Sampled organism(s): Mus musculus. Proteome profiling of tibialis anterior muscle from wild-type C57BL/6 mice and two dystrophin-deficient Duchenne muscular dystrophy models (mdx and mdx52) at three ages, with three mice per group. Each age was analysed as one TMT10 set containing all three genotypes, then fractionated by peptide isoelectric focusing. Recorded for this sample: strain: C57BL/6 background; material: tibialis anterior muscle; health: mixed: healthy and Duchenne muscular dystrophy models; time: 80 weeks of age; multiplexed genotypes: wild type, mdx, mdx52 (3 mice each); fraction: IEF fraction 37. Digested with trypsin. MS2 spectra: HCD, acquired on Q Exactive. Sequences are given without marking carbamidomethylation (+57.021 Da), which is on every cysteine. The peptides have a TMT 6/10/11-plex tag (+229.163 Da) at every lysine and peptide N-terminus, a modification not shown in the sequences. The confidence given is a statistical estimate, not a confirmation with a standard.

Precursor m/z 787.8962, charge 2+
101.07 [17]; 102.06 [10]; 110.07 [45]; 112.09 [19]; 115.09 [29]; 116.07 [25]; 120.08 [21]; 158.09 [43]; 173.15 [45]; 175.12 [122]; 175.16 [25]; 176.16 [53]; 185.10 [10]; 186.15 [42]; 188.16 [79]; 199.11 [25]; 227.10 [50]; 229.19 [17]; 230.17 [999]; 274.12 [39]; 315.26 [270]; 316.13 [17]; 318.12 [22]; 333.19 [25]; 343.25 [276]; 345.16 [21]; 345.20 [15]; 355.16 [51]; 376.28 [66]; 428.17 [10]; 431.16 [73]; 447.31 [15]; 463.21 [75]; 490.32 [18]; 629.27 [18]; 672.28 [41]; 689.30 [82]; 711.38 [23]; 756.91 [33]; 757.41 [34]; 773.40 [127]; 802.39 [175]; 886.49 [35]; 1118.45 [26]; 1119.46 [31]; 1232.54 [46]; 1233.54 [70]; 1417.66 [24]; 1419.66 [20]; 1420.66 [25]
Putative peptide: LPW[+31.9898]DIPEQCR
ID confidence: 85%
Also possible: none
Mods: dioxidation on W3
Formula: C66[13C]4H108N17[15N]O21S
Error: +1.1 ppm
Share of listed intensity explained: 73%
Bond coverage: 5 of 9
Protein match: Carnitine O-palmitoyltransferase 1, muscle isoform (Cpt1b, Q924X2)
Species: Mus musculus
Measured neutral mass: 1573.778 Da
Stretches of unproven order: P2-D4, P6-E7, Q8-C9
Peak assignments: y1 (175.12), y3 (463.21), y5 (689.30), y6 (802.39), y9 (1232.54), b1 (343.25), b4 (773.40), b5 (886.49), y1-NH3 (158.09), y2-NH3 (318.12), y5-NH3 (672.28), y8-NH3 (1118.45), a1 (315.26), internal-PEQ (355.16), internal-PW[+31.9898]D (431.16), imm. Q (101.07), imm. E (102.06), imm. R-NH3 (112.09), intact tag (230.17), y8-NH3 isotope (1119.46)